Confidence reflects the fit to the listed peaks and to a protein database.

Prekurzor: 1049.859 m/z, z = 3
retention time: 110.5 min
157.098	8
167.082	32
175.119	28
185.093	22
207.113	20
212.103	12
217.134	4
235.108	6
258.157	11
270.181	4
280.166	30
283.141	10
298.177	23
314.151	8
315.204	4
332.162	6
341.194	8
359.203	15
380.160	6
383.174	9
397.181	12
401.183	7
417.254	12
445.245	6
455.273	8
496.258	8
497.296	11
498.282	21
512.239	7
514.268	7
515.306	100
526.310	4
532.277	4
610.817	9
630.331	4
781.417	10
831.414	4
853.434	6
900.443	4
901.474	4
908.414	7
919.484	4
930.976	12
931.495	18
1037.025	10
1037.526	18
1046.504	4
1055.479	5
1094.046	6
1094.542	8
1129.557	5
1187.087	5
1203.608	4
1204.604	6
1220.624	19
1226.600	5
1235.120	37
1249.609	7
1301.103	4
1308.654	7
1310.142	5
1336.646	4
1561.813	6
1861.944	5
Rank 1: SFPSLFPNANPDALDLLDQMLAFDPSRR [strong]
Mods: none | Molecular formula: C141H215N37O43S | Calculated monoisotopic mass: 3146.5495 Da | Intensity explained: 78% | Bond coverage: 13 of 27 | Measured neutral mass: 3146.555 Da | Stretches of unproven order: S1-F2, S4-L5, P7-N8, P11-D12, A13-D15, L16-D18, Q19-F23, P25-R27
Marked peaks:
m/z 157.10: PS-28 internal
m/z 167.08: PS-18 internal
m/z 175.12: y1
m/z 185.09: PS internal
m/z 207.11: a2
m/z 212.10: PN internal
m/z 235.11: b2
m/z 258.16: y4^2
m/z 280.17: PSL-18 internal
m/z 283.14: PNA internal
m/z 298.18: PSL internal
m/z 314.15: b3-18
m/z 332.16: b3
m/z 341.19: PSR internal
m/z 397.18: PNAN internal
m/z 401.18: b4-18
m/z 445.25: FPSL internal
m/z 497.30: y4-18
m/z 498.28: y4-17
m/z 512.24: PDALD internal
m/z 514.27: b5-18
m/z 515.31: y4
m/z 532.28: b5
m/z 610.82: y10^2
m/z 630.33: y5
m/z 781.42: y13^2
m/z 831.41: y7-17
m/z 930.98: y16^2
m/z 1037.03: y18^2
m/z 1037.53: y18^2 M+1
m/z 1094.05: y19^2
m/z 1094.54: y19^2 M+1
m/z 1129.56: y20^2
m/z 1203.61: y10-17
m/z 1204.60: y10-17 M+1
m/z 1220.62: y10
m/z 1226.60: y22-17^2
m/z 1235.12: y22^2
m/z 1308.65: y23^2
m/z 1561.81: y13

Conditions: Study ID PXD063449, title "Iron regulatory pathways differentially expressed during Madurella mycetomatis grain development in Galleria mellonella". The sample under study is from Madurella mycetomatis. Recorded for this sample: strain: MM55; material: mycelia; treatment: iron limitation; time: 7 days; medium: iron-deplete yeast nitrogen base with glucose and glutamine, pH 6.5; extract: SDS lysate, FASP tryptic digest. Cleavage enzyme: trypsin. Instrument = Q Exactive; fragmentation = HCD.